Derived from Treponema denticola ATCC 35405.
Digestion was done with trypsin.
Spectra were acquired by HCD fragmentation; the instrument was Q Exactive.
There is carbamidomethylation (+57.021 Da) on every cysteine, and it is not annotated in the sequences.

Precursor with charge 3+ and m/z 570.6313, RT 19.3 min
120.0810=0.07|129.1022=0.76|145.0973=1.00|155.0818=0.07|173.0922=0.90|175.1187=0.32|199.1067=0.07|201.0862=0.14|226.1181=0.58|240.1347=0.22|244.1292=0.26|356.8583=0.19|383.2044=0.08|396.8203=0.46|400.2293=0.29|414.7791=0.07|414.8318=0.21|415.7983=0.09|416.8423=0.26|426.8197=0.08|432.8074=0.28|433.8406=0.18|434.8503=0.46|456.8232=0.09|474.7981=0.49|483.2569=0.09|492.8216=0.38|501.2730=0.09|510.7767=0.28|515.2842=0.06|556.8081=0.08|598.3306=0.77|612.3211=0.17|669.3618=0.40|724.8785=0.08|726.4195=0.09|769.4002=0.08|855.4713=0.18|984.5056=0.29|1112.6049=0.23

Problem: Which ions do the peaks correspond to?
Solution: 175.12 y1, 400.23 y3, 501.27 y4, 598.33 y5, 726.42 y6, 855.47 y7, 984.51 y8, 1112.60 y9, 556.81 y9^2, 669.36 y11^2, 769.40 y13^2, 173.09 b2, 244.13 b3, 383.20 y3-NH3, 612.32 y10-NH3^2, 724.88 y12-H2O^2, 155.08 b2-H2O, 226.12 b3-H2O, 145.10 a2, 199.11 internal-PT, 201.09 internal-AE, 483.26 internal-EPQK, 515.28 internal-KEEK

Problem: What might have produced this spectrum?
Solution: TAAEPQKEEKPTPQR (prob. 0.99)

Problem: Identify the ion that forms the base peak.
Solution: The m/z 145.0973 peak is a2, meaning the first 2 residues (TA), charge 1+, minus CO.

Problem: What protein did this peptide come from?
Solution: Protein-glutamate methylesterase/protein-glutamine glutaminase (cheB, P62646), residues 163 to 177.

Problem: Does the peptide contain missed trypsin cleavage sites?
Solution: Missed cleavages: 1; C-terminal to K7.